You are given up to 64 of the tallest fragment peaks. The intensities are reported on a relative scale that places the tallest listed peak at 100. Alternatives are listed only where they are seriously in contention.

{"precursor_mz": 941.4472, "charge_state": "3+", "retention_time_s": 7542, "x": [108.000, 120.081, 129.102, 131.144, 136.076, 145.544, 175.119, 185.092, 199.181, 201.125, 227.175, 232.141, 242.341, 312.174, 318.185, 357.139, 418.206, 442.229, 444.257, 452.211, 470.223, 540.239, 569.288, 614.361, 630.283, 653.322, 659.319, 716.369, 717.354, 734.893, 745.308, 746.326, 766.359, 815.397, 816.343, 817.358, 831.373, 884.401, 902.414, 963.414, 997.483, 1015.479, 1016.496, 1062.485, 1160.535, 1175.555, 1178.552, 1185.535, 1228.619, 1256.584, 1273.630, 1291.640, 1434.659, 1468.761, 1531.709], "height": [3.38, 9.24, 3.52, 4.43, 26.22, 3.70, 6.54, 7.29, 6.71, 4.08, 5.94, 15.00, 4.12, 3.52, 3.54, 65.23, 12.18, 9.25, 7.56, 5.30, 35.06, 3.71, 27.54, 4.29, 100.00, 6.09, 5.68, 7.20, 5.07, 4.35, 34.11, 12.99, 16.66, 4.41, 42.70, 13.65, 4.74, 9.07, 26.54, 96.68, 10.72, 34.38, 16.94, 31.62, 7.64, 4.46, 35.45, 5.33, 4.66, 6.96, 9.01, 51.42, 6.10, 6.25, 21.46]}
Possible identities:
1. EGGLSGGLC[+57.0215]AIYIPSGDLVFADPDADGR | 50%
2. EGGLSGGIC[+57.0215]AIYIPSGDLVFADPDADGR | 50%
Leucine and isoleucine cannot be told apart here.
Neutral mass: 2821.320 Da
Fragment assignments for the leading candidate:
120.081: F immonium
136.076: Y immonium
175.119: y1+
185.092: PS internal
201.125: LS internal
232.141: y2+
357.139: PSGD internal
418.206: y4+
470.223: PSGDL internal
540.239: b7-H2O+
630.283: y6+
653.322: b8-H2O+
745.308: y7+
766.359: y15++
816.343: y8+
831.373: b9+
884.401: b10-H2O+
902.414: b10+
963.414: y9+
997.483: b11-H2O+
1015.479: b11+
1062.485: y10+
1160.535: b12-H2O+
1175.555: y11+
1178.552: b12+
1273.630: b13-H2O+
1291.640: b13+
1434.659: y14+
1531.709: y15+

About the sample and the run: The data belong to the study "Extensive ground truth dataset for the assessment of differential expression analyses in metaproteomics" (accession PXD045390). For digestion, trypsin was used. These are HCD spectra acquired on Orbitrap Exploris 480.